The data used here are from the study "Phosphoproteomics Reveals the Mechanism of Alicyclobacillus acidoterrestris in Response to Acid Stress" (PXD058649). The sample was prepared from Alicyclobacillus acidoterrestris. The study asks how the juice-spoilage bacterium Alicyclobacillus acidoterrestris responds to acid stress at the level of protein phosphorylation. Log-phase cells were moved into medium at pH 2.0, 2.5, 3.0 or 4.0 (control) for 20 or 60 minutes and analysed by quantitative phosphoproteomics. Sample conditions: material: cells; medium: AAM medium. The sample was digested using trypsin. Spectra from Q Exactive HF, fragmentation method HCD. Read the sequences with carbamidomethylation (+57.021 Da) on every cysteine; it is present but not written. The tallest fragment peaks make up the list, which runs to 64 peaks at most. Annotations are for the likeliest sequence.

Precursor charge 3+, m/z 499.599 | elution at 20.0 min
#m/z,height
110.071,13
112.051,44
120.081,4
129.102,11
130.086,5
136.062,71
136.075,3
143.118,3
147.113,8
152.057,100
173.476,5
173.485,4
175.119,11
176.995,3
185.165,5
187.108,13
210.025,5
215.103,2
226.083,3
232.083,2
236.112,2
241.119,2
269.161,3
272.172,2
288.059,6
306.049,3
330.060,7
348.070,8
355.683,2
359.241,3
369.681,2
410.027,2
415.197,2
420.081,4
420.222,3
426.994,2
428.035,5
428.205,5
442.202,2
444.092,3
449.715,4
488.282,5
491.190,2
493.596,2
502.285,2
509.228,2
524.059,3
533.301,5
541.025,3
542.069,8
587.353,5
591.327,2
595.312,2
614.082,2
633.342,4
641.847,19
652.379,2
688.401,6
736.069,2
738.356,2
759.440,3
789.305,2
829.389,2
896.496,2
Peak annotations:
m/z 175.119: y1+
m/z 359.241: y3+
m/z 488.282: y4+
m/z 587.353: y5+
m/z 688.401: y6+
m/z 759.440: y7+
m/z 896.496: y8+
m/z 591.327: y10++
m/z 641.847: y11++
m/z 215.103: b2+
m/z 738.356: b6+
m/z 369.681: b6++
m/z 633.342: y11-NH3++
m/z 187.108: a2+
m/z 493.596: prec-H2O+++
m/z 110.071: imm H
Suggested sequence: DVTERHATVEAIR (0.99)
Modified residues: none; Molecular formula: C62H105N21O22; Share of listed intensity explained: 20%; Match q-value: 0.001; Protein: histidine kinase (K1I37_03725, T0BUN2); Residues: 247-259; Taxon: Alicyclobacillus acidoterrestris; Observed mass: 1495.775 Da; Residues whose order the peaks leave open: D1-V2, E4-R5, A11-I12